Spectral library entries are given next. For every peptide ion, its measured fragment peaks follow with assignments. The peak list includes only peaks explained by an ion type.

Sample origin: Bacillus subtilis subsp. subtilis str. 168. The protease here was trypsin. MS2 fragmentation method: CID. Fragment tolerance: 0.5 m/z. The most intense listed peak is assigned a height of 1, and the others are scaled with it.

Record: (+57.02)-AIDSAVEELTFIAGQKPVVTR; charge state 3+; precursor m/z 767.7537
ion at 242.2, 0.02 = b2 | ion at 497.2, 0.04 = b5-H2O | ion at 780.2, 0.03 = y14++ | ion at 844.6, 0.21 = y15++ | ion at 894.2, 0.28 = y16++ | ion at 929.8, 0.11 = y17++ | ion at 973.2, 0.20 = y18++ | ion at 1030.8, 1.00 = y19++
ion at 1087.3, 0.03 = y20++
Probability: 85%